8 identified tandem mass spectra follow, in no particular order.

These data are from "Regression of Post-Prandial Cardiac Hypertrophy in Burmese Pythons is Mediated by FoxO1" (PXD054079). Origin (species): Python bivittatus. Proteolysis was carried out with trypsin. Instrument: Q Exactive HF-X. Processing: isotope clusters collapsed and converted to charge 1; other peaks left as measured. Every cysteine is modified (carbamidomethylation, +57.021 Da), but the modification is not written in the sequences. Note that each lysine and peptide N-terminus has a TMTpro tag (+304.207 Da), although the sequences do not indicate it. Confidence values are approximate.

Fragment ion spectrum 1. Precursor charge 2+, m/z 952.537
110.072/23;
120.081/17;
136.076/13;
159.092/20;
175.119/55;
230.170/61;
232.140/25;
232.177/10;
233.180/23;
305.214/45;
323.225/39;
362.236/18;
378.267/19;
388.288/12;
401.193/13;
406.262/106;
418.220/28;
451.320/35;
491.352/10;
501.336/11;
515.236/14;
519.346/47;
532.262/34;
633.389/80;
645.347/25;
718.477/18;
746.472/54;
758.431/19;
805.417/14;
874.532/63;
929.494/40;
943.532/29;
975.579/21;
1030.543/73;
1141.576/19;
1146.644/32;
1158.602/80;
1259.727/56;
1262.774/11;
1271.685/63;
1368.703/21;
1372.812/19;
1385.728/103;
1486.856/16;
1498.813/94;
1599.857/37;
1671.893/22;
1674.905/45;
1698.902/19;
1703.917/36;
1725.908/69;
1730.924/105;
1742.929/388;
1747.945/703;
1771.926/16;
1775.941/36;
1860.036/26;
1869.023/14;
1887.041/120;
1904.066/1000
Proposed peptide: TLNLQTGNLLNWGR
Estimated confidence: confident
Monoisotopic mass: 1903.0600 Da
Intensity explained: 55%
Species: Python bivittatus
Identified fragments: 1904.066 is p | 406.262 is b1 | 1385.728 is y12 | 1498.813 is y13 | 633.389 is b3 | 1158.602 is y10 | 1030.543 is y9 | 1271.685 is y11 | 874.532 is b5 | 1259.727 is b9 | 175.119 is y1 | 746.472 is b4 | 519.346 is b2 | 305.214 is cleaved tag | 929.494 is y8 | 532.262 is y4 | 1146.644 is b8 | 943.532 is p-H2O++ | 418.220 is y3 | 232.140 is y2 | 645.347 is y5 | 975.579 is b6 | 1368.703 is y12-NH3 | 159.092 is immonium W | 378.267 is a1 | 1141.576 is y10-NH3 | 758.431 is y6 | 1372.812 is b10 | 718.477 is a4 | 1486.856 is b11 | 515.236 is y4-NH3 | 401.193 is y3-NH3 | 501.336 is b2-H2O | 491.352 is a2

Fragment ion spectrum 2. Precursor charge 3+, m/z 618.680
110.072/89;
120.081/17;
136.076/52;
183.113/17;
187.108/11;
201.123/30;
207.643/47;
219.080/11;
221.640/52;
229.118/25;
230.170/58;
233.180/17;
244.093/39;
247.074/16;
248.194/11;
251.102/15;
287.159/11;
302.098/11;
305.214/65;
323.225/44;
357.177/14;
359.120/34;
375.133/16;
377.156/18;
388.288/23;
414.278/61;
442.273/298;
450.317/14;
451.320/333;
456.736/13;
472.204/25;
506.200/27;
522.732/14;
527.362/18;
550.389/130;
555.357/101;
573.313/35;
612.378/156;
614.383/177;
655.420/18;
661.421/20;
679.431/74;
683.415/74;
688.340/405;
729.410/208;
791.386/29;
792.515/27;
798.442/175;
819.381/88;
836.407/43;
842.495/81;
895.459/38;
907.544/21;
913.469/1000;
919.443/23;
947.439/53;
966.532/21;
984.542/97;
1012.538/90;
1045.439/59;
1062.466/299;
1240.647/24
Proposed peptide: HLGADDVIDYK
Estimated confidence: confident
Monoisotopic mass: 1853.0180 Da
Intensity explained: 66%
Species: Python bivittatus
Identified fragments: 913.469 is b6 | 451.320 is y1 | 442.273 is b1 | 729.410 is y3 | 614.383 is y2 | 798.442 is b5 | 612.378 is b3 | 555.357 is b2 | 984.542 is a7 | 1012.538 is b7 | 110.072 is immonium H | 842.495 is y4 | 683.415 is b4 | 305.214 is cleaved tag | 414.278 is a1 | 136.076 is immonium Y | 221.640 is b1++ | 244.093 is internal-GAD | 895.459 is b6-H2O | 359.120 is internal-GADD | 201.123 is internal-ID-CO | 229.118 is internal-ID | 1240.647 is b9 | 655.420 is a4 | 527.362 is a2 | 357.177 is internal-LGAD | 302.098 is internal-ADD

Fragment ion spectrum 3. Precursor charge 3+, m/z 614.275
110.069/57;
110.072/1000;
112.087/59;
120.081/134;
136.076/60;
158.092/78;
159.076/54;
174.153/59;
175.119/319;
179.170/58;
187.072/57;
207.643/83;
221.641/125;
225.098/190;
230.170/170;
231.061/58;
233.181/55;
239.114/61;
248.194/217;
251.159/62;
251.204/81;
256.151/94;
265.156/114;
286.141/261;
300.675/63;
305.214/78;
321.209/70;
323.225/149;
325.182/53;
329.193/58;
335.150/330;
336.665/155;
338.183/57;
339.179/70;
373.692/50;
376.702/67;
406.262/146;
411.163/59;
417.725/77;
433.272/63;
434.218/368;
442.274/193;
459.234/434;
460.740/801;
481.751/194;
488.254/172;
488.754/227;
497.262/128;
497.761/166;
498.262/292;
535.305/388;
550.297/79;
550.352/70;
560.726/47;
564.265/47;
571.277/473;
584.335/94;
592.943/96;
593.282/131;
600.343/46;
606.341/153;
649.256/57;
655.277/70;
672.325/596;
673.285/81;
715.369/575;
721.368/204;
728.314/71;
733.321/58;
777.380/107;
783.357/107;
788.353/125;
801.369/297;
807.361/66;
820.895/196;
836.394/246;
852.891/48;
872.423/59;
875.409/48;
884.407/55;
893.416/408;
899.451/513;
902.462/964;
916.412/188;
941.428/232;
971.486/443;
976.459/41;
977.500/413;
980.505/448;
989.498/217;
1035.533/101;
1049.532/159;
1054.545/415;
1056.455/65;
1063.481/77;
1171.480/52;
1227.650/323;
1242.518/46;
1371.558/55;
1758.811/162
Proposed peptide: TEADDGM[+15.9949]ETHVCR
Estimated confidence: confident
Monoisotopic mass: 1839.8052 Da
Intensity explained: 37%
Identified fragments: 110.072 is immonium H | 672.325 is y5 | 571.277 is y4 | 893.416 is b6 | 535.305 is b2 | 434.218 is y3 | 335.150 is y2 | 175.119 is y1 | 801.369 is y6 | 286.141 is y4++ | 836.394 is b5 | 941.428 is y8-CH4SO | 721.368 is b4 | 336.665 is y5++ | 606.341 is b3 | 406.262 is b1 | 593.282 is p-CH4SO+++ iso1 | 783.357 is y6-H2O | 592.943 is p-CH4SO+++ | 158.092 is y1-NH3 | 305.214 is cleaved tag | 1056.455 is y9-CH4SO | 112.087 is immonium R-NH3 | 338.183 is internal-THV | 884.407 is y7-CH4SO | 1371.558 is y12-CH4SO | 1171.480 is y10-CH4SO | 875.409 is b6-H2O | 560.726 is y9++ | 1242.518 is y11-CH4SO | 976.459 is b7-CH4SO

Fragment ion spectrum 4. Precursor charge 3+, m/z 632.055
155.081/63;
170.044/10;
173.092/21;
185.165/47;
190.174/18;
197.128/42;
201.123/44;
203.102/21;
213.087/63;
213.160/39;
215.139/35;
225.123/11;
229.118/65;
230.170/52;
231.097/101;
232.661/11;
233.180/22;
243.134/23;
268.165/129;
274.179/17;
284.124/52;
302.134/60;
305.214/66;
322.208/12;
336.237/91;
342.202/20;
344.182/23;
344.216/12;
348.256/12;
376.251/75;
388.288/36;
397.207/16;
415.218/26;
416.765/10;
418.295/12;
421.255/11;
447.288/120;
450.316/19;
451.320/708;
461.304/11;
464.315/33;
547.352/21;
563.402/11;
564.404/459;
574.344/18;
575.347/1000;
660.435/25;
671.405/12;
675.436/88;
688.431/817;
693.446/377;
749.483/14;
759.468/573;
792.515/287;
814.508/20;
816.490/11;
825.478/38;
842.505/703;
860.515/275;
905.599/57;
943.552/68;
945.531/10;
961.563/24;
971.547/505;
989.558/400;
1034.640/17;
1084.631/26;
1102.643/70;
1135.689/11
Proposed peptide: AAQLATEIVELK
Estimated confidence: confident
Monoisotopic mass: 1893.1432 Da
Intensity explained: 91%
Species: Python bivittatus
Identified fragments: 575.347 is b3 | 688.431 is b4 | 451.320 is y1 | 842.505 is b6-H2O | 759.468 is b5 | 971.547 is b7-H2O | 564.404 is y2 | 989.558 is b7 | 693.446 is y3 | 792.515 is y4 | 860.515 is b6 | 447.288 is b2 | 231.097 is internal-TE | 675.436 is y3-H2O | 376.251 is b1 | 1102.643 is b8 | 305.214 is cleaved tag | 229.118 is internal-VE | 213.087 is internal-TE-H2O | 155.081 is internal-AT-H2O | 302.134 is internal-ATE | 905.599 is y5 | 284.124 is internal-ATE-H2O | 185.165 is internal-IV-CO | 201.123 is internal-VE-CO | 213.160 is internal-IV | 215.139 is internal-EI-CO | 1084.631 is b8-H2O | 415.218 is internal-LATE | 660.435 is a4 | 961.563 is a7 | 243.134 is internal-EI | 344.182 is internal-TEI | 173.092 is internal-AT | 547.352 is a3 | 203.102 is internal-TE-CO | 342.202 is internal-EIV | 1034.640 is y6 | 671.405 is b4-NH3 | 348.256 is a1 | 225.123 is internal-EI-H2O | 1135.689 is y7

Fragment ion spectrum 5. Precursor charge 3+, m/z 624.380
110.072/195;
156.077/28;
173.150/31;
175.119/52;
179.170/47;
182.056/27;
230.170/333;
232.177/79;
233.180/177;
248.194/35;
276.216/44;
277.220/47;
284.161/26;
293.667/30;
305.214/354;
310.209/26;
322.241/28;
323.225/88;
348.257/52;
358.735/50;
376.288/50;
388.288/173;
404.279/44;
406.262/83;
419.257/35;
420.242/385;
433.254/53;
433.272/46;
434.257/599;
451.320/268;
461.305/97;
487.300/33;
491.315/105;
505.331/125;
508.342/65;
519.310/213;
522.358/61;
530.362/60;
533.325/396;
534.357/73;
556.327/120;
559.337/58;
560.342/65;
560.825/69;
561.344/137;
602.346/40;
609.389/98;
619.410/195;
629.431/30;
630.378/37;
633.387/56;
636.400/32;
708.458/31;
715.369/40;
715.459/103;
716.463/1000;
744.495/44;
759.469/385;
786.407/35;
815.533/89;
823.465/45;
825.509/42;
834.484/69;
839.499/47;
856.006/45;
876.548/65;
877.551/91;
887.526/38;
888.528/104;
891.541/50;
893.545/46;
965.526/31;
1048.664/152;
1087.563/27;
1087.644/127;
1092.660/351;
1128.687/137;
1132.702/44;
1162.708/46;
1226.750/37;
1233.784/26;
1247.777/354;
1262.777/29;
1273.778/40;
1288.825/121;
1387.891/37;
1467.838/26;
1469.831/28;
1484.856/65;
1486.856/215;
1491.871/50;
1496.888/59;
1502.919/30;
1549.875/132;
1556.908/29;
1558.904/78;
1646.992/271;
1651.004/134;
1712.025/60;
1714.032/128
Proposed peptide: DVPKPQM[+15.9949]K
Estimated confidence: probable
Monoisotopic mass: 1870.1168 Da
Intensity explained: 21%
Species: Python bivittatus
Identified fragments: 420.242 is b1 | 759.469 is y4-CH4SO | 305.214 is cleaved tag | 451.320 is y1 | 519.310 is b2 | 1048.664 is b4 | 1128.687 is b5-NH3 | 1288.825 is y6-CH4SO | 491.315 is a2 | 534.357 is y2-CH4SO | 823.465 is y4 | 1273.778 is b6 | 1387.891 is y7-CH4SO

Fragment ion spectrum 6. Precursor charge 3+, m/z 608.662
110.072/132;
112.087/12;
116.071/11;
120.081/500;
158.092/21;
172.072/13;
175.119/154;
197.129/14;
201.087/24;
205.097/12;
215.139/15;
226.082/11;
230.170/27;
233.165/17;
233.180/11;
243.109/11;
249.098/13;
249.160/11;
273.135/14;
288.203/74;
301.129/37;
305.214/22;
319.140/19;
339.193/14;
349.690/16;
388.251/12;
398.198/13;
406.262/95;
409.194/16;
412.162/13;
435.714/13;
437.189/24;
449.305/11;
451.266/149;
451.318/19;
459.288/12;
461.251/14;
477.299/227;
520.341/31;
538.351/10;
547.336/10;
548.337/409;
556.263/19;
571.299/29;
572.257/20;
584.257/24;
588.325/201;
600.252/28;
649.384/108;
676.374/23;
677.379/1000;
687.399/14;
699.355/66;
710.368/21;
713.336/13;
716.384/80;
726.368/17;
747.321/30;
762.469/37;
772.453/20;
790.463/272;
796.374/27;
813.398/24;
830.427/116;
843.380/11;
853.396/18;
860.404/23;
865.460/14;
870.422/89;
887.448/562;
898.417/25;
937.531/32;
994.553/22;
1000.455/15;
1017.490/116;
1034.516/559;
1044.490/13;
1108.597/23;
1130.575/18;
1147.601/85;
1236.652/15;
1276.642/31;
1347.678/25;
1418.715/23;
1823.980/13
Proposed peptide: TAAEIFGNQHYLR
Estimated confidence: confident
Monoisotopic mass: 1822.9651 Da
Intensity explained: 90%
Species: Python bivittatus
Identified fragments: 677.379 is b4 | 887.448 is y7 | 1034.516 is y8 | 120.081 is immonium F | 548.337 is b3 | 790.463 is b5 | 477.299 is b2 | 588.325 is y4 | 175.119 is y1 | 451.266 is y3 | 110.072 is immonium H | 830.427 is y6 | 1017.490 is y8-NH3 | 649.384 is a4 | 406.262 is b1 | 870.422 is y7-NH3 | 1147.601 is y9 | 716.384 is y5 | 288.203 is y2 | 699.355 is y5-NH3 | 301.129 is internal-HY | 762.469 is a5 | 937.531 is b6 | 1276.642 is y10 | 520.341 is a3 | 571.299 is y4-NH3 | 1347.678 is y11 | 437.189 is internal-GNQH | 201.087 is internal-AE | 813.398 is y6-NH3 | 1108.597 is b8 | 1418.715 is y12 | 994.553 is b7 | 305.214 is cleaved tag | 158.092 is y1-NH3 | 772.453 is b5-H2O | 319.140 is internal-FGN | 1130.575 is y9-NH3 | 1236.652 is b9 | 273.135 is internal-HY-CO | 1823.980 is p | 172.072 is internal-GN | 435.714 is y7-NH3++ | 459.288 is b2-H2O | 205.097 is internal-FG | 112.087 is immonium R-NH3 | 449.305 is a2 | 243.109 is internal-NQ

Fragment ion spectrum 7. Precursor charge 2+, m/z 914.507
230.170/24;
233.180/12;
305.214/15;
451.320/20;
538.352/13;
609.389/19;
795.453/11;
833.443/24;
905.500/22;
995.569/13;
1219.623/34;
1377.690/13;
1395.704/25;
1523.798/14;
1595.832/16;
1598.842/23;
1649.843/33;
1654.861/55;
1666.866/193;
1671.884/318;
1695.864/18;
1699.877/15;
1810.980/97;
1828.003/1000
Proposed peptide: NREESLGEASK
Estimated confidence: probable
Monoisotopic mass: 1826.9983 Da
Intensity explained: 58%
Species: Python bivittatus
Identified fragments: 1828.003 is p | 1219.623 is b8 | 833.443 is b4 | 905.500 is p-H2O++ | 451.320 is y1 | 609.389 is y3 | 305.214 is cleaved tag | 1377.690 is b10 | 995.569 is y7 | 538.352 is y2 | 795.453 is y5

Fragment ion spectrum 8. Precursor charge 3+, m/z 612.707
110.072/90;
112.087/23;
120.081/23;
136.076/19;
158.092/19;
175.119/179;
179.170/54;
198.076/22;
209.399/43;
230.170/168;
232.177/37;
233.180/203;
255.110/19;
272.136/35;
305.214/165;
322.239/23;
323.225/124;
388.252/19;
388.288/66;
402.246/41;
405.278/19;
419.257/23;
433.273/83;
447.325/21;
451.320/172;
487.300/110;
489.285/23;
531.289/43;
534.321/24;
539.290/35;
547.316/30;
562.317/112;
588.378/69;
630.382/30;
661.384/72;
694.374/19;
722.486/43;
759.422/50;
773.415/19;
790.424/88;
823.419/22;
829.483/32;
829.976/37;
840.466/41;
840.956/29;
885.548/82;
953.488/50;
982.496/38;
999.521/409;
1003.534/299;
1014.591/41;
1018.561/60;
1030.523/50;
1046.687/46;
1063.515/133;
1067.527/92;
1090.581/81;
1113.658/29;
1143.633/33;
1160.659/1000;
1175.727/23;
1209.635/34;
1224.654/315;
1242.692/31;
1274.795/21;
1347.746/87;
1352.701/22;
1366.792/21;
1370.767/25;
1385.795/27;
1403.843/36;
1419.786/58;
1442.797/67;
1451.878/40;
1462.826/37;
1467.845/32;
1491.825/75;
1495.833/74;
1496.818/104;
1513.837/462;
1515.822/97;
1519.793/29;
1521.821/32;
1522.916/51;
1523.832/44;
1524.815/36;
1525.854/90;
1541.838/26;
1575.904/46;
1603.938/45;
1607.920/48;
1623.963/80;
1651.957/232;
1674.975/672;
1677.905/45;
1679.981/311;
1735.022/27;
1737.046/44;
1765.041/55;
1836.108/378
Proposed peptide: QEVEYKK
Estimated confidence: probable
Monoisotopic mass: 1835.0974 Da
Intensity explained: 15%
Species: Python bivittatus
Identified fragments: 1836.108 is p | 451.320 is y1 | 305.214 is cleaved tag | 562.317 is b2 | 790.424 is b4 | 433.273 is b1 | 661.384 is b3 | 953.488 is b5 | 1046.687 is y3 | 1403.843 is y6 | 1385.795 is b6 | 534.321 is a2 | 1175.727 is y4 | 1274.795 is y5 | 136.076 is immonium Y | 405.278 is a1